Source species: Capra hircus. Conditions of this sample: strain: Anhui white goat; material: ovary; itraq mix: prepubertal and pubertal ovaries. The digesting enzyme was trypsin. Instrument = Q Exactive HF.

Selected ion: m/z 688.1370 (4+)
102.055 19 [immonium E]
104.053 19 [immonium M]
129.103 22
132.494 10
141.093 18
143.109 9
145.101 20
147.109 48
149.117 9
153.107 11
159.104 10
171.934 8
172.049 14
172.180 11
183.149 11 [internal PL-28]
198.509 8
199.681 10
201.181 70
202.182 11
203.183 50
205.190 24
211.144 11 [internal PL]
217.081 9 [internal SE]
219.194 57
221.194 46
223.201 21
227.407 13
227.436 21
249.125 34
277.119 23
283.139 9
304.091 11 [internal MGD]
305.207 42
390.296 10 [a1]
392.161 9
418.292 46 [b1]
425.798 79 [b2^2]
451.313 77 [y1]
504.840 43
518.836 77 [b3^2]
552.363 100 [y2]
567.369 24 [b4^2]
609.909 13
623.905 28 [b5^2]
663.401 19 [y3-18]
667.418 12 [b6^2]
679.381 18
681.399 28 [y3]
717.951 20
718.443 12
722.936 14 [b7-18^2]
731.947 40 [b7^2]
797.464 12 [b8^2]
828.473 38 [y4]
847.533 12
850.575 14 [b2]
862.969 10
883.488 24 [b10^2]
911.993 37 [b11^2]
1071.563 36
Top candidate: (itraq8)-LK(itraq8)WPLSEMGDGVFETK(itraq8)
Certainty: high
Modifications: an iTRAQ 8-plex tag on the N-terminus, an iTRAQ 8-plex tag on K2 and an iTRAQ 8-plex tag on K16 | Elemental formula: C105[13C]21H201N28[15N]3O34S | Calculated mass: 2748.5289 Da | Mass error: -3.6 ppm | Explained intensity: 49% | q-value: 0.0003 | Stretches of unproven order: G9-D10